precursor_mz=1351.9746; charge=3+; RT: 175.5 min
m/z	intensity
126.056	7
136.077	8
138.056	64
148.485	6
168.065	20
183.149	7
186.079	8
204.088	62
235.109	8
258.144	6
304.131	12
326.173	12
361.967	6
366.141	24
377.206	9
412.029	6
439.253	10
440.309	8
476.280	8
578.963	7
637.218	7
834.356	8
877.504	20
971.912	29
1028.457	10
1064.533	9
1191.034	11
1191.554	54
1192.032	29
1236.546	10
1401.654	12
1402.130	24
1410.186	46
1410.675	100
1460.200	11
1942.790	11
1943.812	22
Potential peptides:
- YASIC[Carbamidomethyl]QQN[Deamidated]GLVPIVEPEVIPDGDHDLEHC[Carbamidomethyl]QYVTEK 30%
- YASIC[Carbamidomethyl]QQNGLVPIVEPEVIPDGDHDLEHC[Carbamidomethyl]Q[Deamidated]YVTEK 15%
Observed mass: 4052.902 Da
Annotation for the first candidate: y(24)++ 1410.186; y(16)++ 971.912; b(3)-H2O+ 304.131; y(24)-NH3++ 1401.654; int VEP 326.173; y(20)++ 1191.034; y(16)+ 1942.790; y(17)++ 1028.457; int PIVE 439.253; y(3)+ 377.206; b(7)-NH3+ 834.356; y(4)+ 476.280; Imm-Y 136.077; b(2)+ 235.109; int PDGDHD 637.218; y(2)-H2O+ 258.144

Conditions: Derived from Homo sapiens. Protease: trypsin. Fragmentation technique: HCD.